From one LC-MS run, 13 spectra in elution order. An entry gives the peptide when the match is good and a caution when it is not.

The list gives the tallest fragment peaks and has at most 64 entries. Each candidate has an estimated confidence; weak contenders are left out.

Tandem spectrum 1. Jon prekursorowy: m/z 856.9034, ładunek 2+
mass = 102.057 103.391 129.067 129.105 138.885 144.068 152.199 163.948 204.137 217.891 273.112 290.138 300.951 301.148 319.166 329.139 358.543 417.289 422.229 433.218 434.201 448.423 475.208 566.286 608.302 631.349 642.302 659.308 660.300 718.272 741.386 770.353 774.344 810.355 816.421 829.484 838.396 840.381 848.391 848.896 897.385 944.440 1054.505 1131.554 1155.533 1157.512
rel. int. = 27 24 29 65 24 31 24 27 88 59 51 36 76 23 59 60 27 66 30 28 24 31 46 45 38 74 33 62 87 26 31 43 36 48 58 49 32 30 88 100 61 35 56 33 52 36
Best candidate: KSNNNPNGLNPEDN(deam)GK, uncertain; KSNNNPNGLN(deam)PEDNGK, outside chance; KSNNNPN(deam)GLNPEDNGK, outside chance
Same sequence; the site is what is uncertain.
Marked peaks, taking the likeliest candidate: 102.06 [E immonium], 204.14 [y2], 301.15 [y3-H2O], 319.17 [y3], 848.39 [p-NH3++], 848.90 [p-NH3++ 13C], 944.44 [y9], 1155.53 [y11]

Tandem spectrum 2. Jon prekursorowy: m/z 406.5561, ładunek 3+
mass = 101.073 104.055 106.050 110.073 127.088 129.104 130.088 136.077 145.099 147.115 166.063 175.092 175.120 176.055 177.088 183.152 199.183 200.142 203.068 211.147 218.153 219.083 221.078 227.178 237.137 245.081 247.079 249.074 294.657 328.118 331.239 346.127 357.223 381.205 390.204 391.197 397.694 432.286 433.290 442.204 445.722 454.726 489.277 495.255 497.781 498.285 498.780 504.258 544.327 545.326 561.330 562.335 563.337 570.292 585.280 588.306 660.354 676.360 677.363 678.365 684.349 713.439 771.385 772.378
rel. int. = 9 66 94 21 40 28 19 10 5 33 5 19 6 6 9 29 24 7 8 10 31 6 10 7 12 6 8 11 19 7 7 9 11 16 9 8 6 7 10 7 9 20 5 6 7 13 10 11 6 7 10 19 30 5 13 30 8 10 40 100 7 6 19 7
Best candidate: PIVHSVGHSER, probable
Precursor error: +12.5 ppm
Marked peaks: 110.07 [H immonium], 175.12 [y1], 183.15 [a2], 211.15 [b2], 391.20 [y3], 445.72 [y8-H2O++], 454.73 [y8++], 495.26 [y9-H2O++], 504.26 [y9++], 585.28 [y5], 684.35 [y6], 771.39 [y7]

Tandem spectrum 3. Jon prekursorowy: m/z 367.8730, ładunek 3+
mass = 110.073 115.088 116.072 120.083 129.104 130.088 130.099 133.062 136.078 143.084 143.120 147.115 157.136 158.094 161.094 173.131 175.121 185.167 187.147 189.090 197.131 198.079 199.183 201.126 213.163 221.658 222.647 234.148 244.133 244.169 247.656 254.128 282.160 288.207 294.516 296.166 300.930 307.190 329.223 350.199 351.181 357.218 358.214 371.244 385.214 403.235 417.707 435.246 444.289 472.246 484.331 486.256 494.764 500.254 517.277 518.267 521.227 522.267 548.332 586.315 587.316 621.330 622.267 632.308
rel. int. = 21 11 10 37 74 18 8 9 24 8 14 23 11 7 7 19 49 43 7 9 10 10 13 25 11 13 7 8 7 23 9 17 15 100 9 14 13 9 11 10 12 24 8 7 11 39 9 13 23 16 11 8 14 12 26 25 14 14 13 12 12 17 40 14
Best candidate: IKDINN(deam)DLR, uncertain; IKDIN(deam)NDLR, outside chance
Same sequence; the site is what is uncertain.
Marked peaks, taking the likeliest candidate: 158.09 [y1-NH3], 175.12 [y1], 288.21 [y2], 329.22 [a3], 357.22 [b3], 403.24 [y3], 494.76 [y8++], 500.25 [y4-H2O], 518.27 [y4], 632.31 [y5]

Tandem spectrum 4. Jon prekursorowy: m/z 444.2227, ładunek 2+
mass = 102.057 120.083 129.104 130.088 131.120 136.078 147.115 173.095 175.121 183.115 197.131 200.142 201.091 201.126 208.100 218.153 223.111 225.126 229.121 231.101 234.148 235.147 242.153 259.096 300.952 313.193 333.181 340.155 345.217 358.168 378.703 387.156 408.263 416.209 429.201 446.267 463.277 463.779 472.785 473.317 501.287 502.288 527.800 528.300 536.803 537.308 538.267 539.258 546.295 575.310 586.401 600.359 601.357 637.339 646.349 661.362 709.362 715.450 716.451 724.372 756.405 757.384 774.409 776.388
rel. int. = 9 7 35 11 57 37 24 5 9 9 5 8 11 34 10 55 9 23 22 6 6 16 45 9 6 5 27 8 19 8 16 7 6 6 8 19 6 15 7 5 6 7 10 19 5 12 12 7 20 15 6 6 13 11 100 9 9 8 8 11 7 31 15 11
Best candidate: YSVYAER, favoured
Marked peaks: 136.08 [Y immonium], 175.12 [y1], 223.11 [a2], 358.17 [y3-NH3], 538.27 [y4], 637.34 [y5], 724.37 [y6]

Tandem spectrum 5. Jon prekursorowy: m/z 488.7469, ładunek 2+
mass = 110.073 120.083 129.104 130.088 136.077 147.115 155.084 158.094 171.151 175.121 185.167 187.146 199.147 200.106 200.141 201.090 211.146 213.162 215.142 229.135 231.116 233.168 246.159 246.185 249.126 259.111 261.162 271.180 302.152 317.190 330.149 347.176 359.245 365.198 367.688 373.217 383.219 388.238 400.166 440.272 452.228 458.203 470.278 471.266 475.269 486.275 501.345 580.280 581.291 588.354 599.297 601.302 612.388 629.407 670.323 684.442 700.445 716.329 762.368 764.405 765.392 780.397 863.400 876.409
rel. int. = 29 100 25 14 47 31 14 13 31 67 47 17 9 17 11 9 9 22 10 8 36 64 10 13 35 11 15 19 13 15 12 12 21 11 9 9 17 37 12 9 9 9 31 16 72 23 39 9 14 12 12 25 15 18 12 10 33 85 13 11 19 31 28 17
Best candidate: LFDDVS(fo)PR, probable
Precursor error: +13.4 ppm
Marked peaks: 120.08 [F immonium], 158.09 [y1-NH3], 175.12 [y1], 233.17 [a2], 261.16 [b2], 486.28 [y4], 601.30 [y5], 716.33 [y6], 863.40 [y7]

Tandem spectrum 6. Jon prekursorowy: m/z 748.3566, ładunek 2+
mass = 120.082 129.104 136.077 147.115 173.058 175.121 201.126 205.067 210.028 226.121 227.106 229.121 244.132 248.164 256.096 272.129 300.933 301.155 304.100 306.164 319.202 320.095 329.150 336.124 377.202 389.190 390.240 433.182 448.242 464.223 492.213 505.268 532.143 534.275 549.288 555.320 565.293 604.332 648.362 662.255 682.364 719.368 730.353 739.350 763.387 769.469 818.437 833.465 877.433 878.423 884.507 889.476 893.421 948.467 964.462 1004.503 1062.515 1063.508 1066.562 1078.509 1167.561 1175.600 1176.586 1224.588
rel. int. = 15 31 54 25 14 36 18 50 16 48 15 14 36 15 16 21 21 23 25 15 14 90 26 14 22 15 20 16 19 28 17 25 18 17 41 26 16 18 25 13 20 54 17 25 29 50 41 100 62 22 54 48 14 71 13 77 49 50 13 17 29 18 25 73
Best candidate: N(deam)GVGYDAVDVDAATK, probable
Precursor error: +9.9 ppm
Marked peaks: 129.10 [y1-H2O], 136.08 [Y immonium], 147.12 [y1], 173.06 [b2], 244.13 [a3], 248.16 [y2], 272.13 [b3], 301.16 [a4], 319.20 [y3], 329.15 [b4], 336.12 [int GYD], 390.24 [y4], 464.22 [a5], 492.21 [b5], 505.27 [y5], 719.37 [y7], 739.35 [p-H2O++], 818.44 [y8], 889.48 [y9], 1004.50 [y10], 1167.56 [y11], 1224.59 [y12]

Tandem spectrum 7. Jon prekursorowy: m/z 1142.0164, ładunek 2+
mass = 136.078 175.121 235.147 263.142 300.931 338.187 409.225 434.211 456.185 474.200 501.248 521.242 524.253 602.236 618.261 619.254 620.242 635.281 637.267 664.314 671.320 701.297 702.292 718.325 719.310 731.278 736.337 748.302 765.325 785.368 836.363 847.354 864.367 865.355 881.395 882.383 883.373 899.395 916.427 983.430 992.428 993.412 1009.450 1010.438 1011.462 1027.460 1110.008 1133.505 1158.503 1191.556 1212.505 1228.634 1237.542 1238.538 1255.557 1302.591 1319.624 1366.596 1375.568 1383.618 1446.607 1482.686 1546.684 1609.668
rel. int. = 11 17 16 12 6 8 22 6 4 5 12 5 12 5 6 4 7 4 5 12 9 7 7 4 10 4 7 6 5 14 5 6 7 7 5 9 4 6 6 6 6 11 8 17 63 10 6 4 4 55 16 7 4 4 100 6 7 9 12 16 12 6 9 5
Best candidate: YVGNSNTYQPM(ox)PENFDAYR isolated at M+1, secure
Marked peaks: 136.08 [Y immonium], 175.12 [y1], 235.15 [a2], 263.14 [b2], 338.19 [y2], 409.23 [y3], 434.21 [b4], 521.24 [b5], 524.25 [y4], 618.26 [b6-NH3], 635.28 [b6], 671.32 [y5], 718.33 [b7-H2O], 719.31 [b7-NH3], 736.34 [b7], 765.33 [y12-NH3++], 785.37 [y6], 881.40 [y14++], 899.40 [b8], 1009.45 [b9-H2O], 1010.44 [y17++], 1011.46 [y8], 1027.46 [b9], 1158.50 [y9], 1191.56 [y10-CH4SO], 1237.54 [y10-H2O], 1238.54 [y10-NH3], 1255.56 [y10], 1319.62 [y11-CH4SO], 1366.60 [y11-NH3], 1383.62 [y11], 1482.69 [y12-CH4SO], 1546.68 [y12]

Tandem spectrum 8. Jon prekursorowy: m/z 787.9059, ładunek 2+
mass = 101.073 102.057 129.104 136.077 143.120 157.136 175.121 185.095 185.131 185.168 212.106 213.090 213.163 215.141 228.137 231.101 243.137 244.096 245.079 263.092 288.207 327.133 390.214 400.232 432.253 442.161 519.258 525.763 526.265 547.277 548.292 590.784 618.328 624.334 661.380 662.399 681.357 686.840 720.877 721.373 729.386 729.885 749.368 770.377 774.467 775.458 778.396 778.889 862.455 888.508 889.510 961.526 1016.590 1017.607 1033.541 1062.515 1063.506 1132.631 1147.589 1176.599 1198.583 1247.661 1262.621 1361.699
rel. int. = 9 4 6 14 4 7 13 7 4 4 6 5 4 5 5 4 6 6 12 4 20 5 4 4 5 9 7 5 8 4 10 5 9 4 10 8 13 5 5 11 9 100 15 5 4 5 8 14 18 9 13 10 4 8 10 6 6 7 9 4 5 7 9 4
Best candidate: ALQDGEVLMVENTR, secure
Precursor error: +12.8 ppm
Marked peaks: 101.07 [Q immonium], 102.06 [E immonium], 157.14 [a2], 175.12 [y1], 185.13 [b2], 390.21 [y3], 519.26 [y4], 618.33 [y5], 686.84 [y12-H2O++], 749.37 [y6], 862.46 [y7], 961.53 [y8], 1147.59 [y10], 1262.62 [y11]

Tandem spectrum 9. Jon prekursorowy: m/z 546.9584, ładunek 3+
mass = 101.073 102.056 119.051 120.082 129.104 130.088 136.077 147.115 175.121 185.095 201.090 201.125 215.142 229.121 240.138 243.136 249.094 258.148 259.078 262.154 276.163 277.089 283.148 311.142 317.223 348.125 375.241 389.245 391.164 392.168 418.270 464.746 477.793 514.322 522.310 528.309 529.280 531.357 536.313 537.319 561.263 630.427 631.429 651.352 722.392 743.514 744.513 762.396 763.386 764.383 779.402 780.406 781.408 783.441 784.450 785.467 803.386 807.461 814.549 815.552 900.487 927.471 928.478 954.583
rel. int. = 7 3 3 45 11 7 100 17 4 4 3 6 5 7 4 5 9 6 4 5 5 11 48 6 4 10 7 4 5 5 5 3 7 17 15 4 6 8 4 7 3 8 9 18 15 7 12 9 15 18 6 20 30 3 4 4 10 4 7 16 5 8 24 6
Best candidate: IEKESTDIAEFLSR isolated at M+1, secure
Marked peaks: 102.06 [E immonium], 120.08 [F immonium], 175.12 [y1], 215.14 [a2], 243.14 [b2], 262.15 [y2], 375.24 [y3], 522.31 [y4], 651.35 [y5], 722.39 [y6], 803.39 [b7]

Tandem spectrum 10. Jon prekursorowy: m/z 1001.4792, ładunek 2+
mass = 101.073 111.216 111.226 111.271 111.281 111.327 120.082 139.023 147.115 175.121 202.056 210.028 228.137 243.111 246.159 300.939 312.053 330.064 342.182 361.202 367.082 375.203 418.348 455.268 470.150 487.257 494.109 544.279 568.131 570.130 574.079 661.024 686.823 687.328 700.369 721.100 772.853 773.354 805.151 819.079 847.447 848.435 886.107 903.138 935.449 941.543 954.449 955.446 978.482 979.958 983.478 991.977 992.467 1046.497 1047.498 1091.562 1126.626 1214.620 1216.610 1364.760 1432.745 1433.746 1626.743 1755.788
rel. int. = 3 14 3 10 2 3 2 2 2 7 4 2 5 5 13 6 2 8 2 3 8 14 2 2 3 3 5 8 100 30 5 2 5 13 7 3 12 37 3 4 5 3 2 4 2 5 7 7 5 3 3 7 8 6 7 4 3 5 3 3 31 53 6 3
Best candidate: VQIDGDRFDFVMSDEAR isolated at M+2, probable
Marked peaks: 101.07 [Q immonium], 120.08 [F immonium], 175.12 [y1], 228.14 [b2], 246.16 [y2], 375.20 [y3], 686.82 [y11++], 687.33 [y11++ 13C], 772.85 [y13++], 773.35 [y13++ 13C], 954.45 [y8], 955.45 [y8 13C], 1046.50 [b9], 1047.50 [b9 13C], 1755.79 [y15-NH3]

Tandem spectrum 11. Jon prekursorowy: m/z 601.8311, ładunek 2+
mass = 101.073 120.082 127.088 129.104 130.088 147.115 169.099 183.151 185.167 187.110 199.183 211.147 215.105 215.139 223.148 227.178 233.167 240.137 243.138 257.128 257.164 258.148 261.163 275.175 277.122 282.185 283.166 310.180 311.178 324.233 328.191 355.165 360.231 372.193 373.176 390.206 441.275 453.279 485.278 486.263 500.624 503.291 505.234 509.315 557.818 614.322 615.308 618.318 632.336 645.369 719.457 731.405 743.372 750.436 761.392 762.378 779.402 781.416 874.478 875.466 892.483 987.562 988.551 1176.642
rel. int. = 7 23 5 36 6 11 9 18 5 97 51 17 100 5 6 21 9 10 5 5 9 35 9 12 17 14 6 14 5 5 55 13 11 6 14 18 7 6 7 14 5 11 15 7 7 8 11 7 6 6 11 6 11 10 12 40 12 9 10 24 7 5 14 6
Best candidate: none found

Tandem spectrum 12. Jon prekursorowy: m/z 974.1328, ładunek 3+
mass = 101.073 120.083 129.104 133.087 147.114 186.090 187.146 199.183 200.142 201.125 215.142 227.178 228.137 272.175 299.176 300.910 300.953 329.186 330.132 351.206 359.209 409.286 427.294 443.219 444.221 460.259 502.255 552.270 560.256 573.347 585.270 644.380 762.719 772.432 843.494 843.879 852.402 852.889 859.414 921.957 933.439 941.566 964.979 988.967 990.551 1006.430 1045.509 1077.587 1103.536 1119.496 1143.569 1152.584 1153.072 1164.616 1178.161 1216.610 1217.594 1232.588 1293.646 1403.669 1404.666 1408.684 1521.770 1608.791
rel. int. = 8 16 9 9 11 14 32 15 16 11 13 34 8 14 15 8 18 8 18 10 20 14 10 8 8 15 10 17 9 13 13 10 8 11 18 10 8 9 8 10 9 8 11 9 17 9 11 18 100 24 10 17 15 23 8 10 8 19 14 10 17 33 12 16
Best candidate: ADPNHPNEMLIGDGQNIPFETFMGFK isolated at M+1, favoured; ADPNHPNEMLIGDGQN(deam)IPFETFMGFK, outside chance
The extra dalton could be deamidation or an isotope peak.
Marked peaks, taking the likeliest candidate: 101.07 [Q immonium], 120.08 [F immonium], 129.10 [y1-H2O], 147.11 [y1], 351.21 [y3], 552.27 [y9++], 560.26 [b10++], 843.88 [b16-NH3++], 859.41 [y7], 1006.43 [b9], 1103.54 [y9], 1119.50 [b10], 1216.61 [y10], 1232.59 [b11]

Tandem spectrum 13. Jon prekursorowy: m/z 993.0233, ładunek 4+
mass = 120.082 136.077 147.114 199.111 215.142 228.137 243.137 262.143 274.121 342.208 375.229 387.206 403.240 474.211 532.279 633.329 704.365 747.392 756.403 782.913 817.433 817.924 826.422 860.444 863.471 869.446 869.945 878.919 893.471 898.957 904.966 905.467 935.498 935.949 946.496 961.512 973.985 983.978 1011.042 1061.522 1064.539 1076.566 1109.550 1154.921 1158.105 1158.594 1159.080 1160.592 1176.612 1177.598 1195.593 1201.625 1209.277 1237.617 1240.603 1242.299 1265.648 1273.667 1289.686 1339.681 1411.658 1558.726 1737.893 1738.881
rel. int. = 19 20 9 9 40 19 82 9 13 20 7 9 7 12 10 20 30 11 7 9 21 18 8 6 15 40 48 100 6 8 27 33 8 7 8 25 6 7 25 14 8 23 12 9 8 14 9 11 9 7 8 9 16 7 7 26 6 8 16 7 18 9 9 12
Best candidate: IEVYTTRPDTLFGASYMVLAPEHTLVDEIATEQQK isolated at M+3, secure
Marked peaks: 120.08 [F immonium], 136.08 [Y immonium], 147.11 [y1], 215.14 [a2], 243.14 [b2], 342.21 [b3], 403.24 [y3], 532.28 [y4], 633.33 [y5], 704.37 [y6], 747.39 [b13++], 756.40 [y13++], 782.91 [b14++], 817.43 [b15-H2O++], 817.92 [b15-NH3++], 826.42 [b15++], 860.44 [y15-H2O++], 863.47 [b7], 869.45 [y15++], 869.95 [y15++ 13C], 898.96 [b16-H2O++], 904.97 [y16++], 905.47 [y16++ 13C], 946.50 [y8], 961.51 [y17++], 1011.04 [y18++], 1061.52 [y9], 1076.57 [y19++], 1158.11 [y20++], 1158.59 [b10-H2O], 1160.59 [y10], 1176.61 [b10], 1201.63 [y21++], 1265.65 [y23++], 1273.67 [y11], 1289.69 [b11], 1737.89 [y15]

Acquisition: The sample: material: bacterial cells; medium: meat simulation medium; time: exponential growth phase. Protease used: trypsin. Tandem mass spectra were obtained on Q Exactive HF-X by means of HCD fragmentation.